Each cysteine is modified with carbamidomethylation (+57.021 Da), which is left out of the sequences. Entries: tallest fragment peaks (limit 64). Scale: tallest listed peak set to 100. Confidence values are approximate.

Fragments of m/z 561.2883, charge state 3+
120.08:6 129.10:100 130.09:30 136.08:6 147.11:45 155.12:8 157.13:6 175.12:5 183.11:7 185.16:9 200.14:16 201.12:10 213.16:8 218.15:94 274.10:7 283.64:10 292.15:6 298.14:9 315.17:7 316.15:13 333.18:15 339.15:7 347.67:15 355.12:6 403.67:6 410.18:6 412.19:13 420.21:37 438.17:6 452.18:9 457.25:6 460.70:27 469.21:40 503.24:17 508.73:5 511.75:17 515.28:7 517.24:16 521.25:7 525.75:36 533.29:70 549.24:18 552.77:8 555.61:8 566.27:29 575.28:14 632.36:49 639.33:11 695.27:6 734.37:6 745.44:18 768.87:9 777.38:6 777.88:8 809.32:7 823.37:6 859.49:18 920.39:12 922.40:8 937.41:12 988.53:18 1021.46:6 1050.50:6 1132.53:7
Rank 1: KADNHQENLVLSDAK
Match confidence: 0.99
Modified residues: none | Chemical formula: C70H116N22O26 | Calculated monoisotopic mass: 1680.8431 Da | Precursor error: -0.0 ppm | Backbone bonds with an ion: 13 of 14 | Protein's organism: Sparus aurata | Precursor neutral mass: 1680.843 Da | Order taken from the database: N4-H5
Fragment assignments: y1-H2O 129.10; y1-NH3 130.09; y1 147.11; b2-NH3 183.11; internal LV-CO 185.16; b2 200.14; y2-NH3 201.12; internal LV 213.16; y2 218.15; internal SDA 274.10; b5^2+ 283.64; b3-NH3 298.14; b3 315.17; y3-NH3 316.15; y3 333.18; b6-NH3^2+ 339.15; b6^2+ 347.67; b7-NH3^2+ 403.67; b7^2+ 412.19; y4 420.21; internal ADNH 438.17; b8-NH3^2+ 460.70; b8^2+ 469.21; y5-H2O 515.28; b9-NH3^2+ 517.24; b9^2+ 525.75; y5 533.29; b5-NH3 549.24; prec-NH3^3+ 555.61; b5 566.27; b10^2+ 575.28; y6 632.36; y7 745.44; y14-NH3^2+ 768.87; y14^2+ 777.38; y14^2+ isotope 777.88; b7 823.37; y8 859.49; b8-NH3 920.39; b8 937.41; y9 988.53; b9 1050.50; b10-NH3 1132.53

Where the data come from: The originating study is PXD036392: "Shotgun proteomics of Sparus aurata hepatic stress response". The analysed material came from Sparus aurata. Sample conditions: material: liver; trial: hypoxia; time: 48 h. The protease used was trypsin. The measurements were made on Q Exactive.